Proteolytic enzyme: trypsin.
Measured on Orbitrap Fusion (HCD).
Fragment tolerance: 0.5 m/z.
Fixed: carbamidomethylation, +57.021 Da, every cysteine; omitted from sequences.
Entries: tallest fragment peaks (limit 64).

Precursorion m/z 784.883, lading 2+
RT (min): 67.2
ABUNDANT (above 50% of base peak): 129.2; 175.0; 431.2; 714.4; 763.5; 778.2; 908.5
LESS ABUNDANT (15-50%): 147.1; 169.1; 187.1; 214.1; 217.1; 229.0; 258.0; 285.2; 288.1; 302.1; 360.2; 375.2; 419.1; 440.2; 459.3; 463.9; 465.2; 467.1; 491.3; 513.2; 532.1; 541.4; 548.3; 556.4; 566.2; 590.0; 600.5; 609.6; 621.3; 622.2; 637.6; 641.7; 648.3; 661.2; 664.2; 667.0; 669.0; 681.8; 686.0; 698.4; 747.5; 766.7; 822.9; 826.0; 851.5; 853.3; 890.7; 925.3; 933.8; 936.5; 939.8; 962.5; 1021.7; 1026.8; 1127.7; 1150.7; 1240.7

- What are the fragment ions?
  {"y1-18": 129.2, "a1 or y1": 147.1, "b2": 288.1, "b9^2": 541.4, "b4": 548.3, "b5": 661.2, "y6": 714.4, "y7": 851.5, "y8": 908.5, "y9": 1021.7, "y10": 1150.7}

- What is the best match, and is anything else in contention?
    (carb)-MLMEIGHPENVQK (probable, 85%)